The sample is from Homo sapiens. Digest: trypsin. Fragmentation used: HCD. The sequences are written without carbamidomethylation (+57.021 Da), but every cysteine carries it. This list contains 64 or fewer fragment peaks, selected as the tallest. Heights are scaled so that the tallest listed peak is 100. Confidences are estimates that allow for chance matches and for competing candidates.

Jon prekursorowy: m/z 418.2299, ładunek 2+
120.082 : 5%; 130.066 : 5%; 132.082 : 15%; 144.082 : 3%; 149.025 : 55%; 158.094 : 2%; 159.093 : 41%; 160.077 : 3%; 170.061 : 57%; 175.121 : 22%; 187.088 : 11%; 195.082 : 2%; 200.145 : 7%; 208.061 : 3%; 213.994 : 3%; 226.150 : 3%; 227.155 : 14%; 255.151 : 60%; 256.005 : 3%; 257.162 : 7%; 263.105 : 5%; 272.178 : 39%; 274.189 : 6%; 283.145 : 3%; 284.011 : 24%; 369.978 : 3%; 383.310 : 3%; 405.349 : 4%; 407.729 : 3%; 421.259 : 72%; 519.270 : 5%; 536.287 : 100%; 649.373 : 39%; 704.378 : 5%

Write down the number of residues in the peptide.
Number of residues: 6.

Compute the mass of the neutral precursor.
834.445 Da, the result of (m/z minus 1.00728) times 2.

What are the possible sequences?
WIDFVR [very strong, 99%]

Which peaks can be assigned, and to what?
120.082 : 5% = Imm-F; 130.066 : 5% = unknown; 132.082 : 15% = unknown; 144.082 : 3% = unknown; 149.025 : 55% = unknown; 158.094 : 2% = y1-NH3; 159.093 : 41% = Imm-W; 160.077 : 3% = unknown; 170.061 : 57% = unknown; 175.121 : 22% = y1; 187.088 : 11% = unknown; 195.082 : 2% = unknown; 200.145 : 7% = unknown; 208.061 : 3% = unknown; 213.994 : 3% = unknown; 226.150 : 3% = unknown; 227.155 : 14% = unknown; 255.151 : 60% = unknown; 256.005 : 3% = unknown; 257.162 : 7% = y2-NH3; 263.105 : 5% = DF internal; 272.178 : 39% = a2; 274.189 : 6% = y2; 283.145 : 3% = unknown; 284.011 : 24% = unknown; 369.978 : 3% = unknown; 383.310 : 3% = unknown; 405.349 : 4% = unknown; 407.729 : 3% = unknown; 421.259 : 72% = y3; 519.270 : 5% = unknown; 536.287 : 100% = y4; 649.373 : 39% = y5; 704.378 : 5% = unknown

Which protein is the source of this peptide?
Lupus La protein (SSB, P05455), residues 261 to 266.